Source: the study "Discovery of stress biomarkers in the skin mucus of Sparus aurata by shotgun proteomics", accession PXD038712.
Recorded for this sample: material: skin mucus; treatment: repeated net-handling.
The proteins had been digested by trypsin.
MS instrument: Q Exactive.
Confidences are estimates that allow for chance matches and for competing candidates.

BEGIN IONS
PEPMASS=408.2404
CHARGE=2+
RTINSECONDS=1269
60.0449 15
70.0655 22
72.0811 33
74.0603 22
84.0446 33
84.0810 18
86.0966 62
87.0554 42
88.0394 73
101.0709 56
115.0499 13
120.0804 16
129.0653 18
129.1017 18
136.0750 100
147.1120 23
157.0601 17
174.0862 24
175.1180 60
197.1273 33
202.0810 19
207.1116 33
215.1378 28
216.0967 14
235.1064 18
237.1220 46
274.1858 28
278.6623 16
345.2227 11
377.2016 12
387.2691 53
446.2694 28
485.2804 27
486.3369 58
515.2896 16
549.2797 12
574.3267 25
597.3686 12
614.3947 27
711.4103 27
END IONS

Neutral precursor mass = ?
The neutral mass is 814.466 Da, from (m/z − 1.00728) × 2.

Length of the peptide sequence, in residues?
Residues: 7.

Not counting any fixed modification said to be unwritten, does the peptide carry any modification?
The answer is no.

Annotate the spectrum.
60.0449 imm S
72.0811 imm V
84.0446 imm Q-NH3
86.0966 imm L/I
87.0554 a1
101.0709 imm Q
174.0862 a2
175.1180 y1
202.0810 b2
274.1858 y2
387.2691 y3
486.3369 y4
597.3686 y5-NH3
614.3947 y5

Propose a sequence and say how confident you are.
NSQVIVR
P(correct): 99%

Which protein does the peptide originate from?
Complement C1q-like protein 4 (LOC115589657, A0A671VUV6), residues 108 to 114.

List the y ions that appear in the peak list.
y1, y2, y3, y4 and y5.

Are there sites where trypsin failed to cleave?
Missed sites: 0.